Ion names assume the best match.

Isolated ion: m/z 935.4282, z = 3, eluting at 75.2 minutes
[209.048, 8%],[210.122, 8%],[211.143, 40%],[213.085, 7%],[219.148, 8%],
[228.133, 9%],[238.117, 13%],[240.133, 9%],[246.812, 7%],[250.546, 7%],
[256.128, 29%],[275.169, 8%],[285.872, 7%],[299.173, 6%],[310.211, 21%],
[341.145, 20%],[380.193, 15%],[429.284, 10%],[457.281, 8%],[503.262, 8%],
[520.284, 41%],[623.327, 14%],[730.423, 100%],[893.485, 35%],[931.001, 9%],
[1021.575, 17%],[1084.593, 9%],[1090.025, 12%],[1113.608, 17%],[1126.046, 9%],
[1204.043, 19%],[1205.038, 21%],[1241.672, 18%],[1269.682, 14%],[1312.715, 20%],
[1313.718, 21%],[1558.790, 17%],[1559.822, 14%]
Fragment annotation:
- 520.284: y4
- 730.423: y6 +PI
- 893.485: y7 +Y
- 1021.575: y8 +K
- 1204.043: y19++
- 240.133: b3 +AAP
- 503.262: y4-NH3
- 380.193: b5-H2O
- 238.117: int(PGT-H2O)
- 256.128: int(PGT)
- 341.145: int(PDQ)
Proposed peptide: AAPGTPDQYC[Carbamidomethyl]NAC[Carbamidomethyl]FTEKYPIPFTR
Confidence in the match: 0.90
Could also be: none close
Theoretical neutral mass: 2803.2734 Da | Intensity explained: 47% | Protein: Amidophosphoribosyltransferase (purF, A0A0K2GAX0) | Position in protein: 440-463 | Organism: Nitrospira moscoviensis | Order not shown by the fragments: A1-P3, G4-T5, P6-E16, P19-I20, P21-R24

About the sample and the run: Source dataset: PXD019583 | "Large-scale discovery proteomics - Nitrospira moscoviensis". Material from Nitrospira moscoviensis was analysed. Recorded for this sample: run type: fraction series; strain: M-1; genome: NZ_CP011801.1; material: cells; medium: NOB mineral salts medium with nitrite; setting: membrane bioreactor, steady state; extract: soluble protein fraction, high pH reversed-phase fractionated; fraction: high pH fraction 6. The protease used was trypsin. Instrument used: Q Exactive.